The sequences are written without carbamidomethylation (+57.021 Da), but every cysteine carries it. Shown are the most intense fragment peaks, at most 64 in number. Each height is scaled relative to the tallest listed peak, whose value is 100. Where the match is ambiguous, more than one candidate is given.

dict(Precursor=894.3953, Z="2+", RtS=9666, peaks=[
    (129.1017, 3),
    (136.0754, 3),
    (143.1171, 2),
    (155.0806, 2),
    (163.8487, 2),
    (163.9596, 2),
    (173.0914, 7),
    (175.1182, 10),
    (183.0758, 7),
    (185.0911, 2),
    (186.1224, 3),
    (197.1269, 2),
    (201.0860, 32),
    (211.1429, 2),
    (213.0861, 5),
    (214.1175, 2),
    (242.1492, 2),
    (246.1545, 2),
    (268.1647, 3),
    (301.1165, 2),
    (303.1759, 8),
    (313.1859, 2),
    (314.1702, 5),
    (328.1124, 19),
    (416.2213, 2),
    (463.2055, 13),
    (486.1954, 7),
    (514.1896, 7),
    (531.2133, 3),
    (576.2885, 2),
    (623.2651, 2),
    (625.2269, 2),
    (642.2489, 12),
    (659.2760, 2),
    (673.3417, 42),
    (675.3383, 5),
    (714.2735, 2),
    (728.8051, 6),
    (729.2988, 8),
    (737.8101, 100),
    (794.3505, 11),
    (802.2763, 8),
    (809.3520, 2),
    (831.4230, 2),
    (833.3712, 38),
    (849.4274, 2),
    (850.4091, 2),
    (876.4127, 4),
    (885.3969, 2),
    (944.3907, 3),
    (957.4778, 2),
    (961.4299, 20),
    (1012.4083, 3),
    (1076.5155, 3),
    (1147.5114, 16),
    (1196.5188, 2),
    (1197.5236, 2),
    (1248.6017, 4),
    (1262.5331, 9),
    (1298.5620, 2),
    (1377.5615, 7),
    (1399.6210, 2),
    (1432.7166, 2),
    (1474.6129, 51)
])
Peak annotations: 175.1182 y1 +R, 246.1545 y2 +A, 303.1759 y3 +G, 463.2055 y4 +C, 576.2885 y5 +I, 673.3417 y6 +P, 833.3712 y7 +C, 961.4299 y8 +Q, 1147.5114 y9 +W, 1262.5331 y10 +D, 1377.5615 y11 +D, 1474.6129 y12 +P, 737.8101 y12(2+), 794.3505 y13(2+) +I, 201.0860 b2 +EA, 314.1702 b3 +I, 728.8051 y12-H2O(2+), 729.2988 y12-NH3(2+), 183.0758 b2-H2O, 623.2651 b6-H2O, 173.0914 a2, 185.0911 int. PD-CO, 211.1429 int. IP, 213.0861 int. PD, 328.1124 int. PDD, 514.1896 int. PDDW, 642.2489 int. PDDWQ, 802.2763 int. PDDWQC
Suggested sequence: EAIPDDWQCPICGAR (confident, 99%)
PTMs: only the fixed ones
Theoretical neutral mass: 1786.7767 Da
Precursor mass error: -0.4 ppm
Cleavages seen: 13 of 14
Observed mass: 1786.776 Da
Cleavage: one end was not made by the enzyme
Order not shown by the fragments: E1-A2

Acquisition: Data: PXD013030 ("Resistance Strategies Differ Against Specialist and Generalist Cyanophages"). Sample details: organism: Synechococcus; treatment: cyanophage infection. Proteins were digested with trypsin. Instrument: Q Exactive, HCD.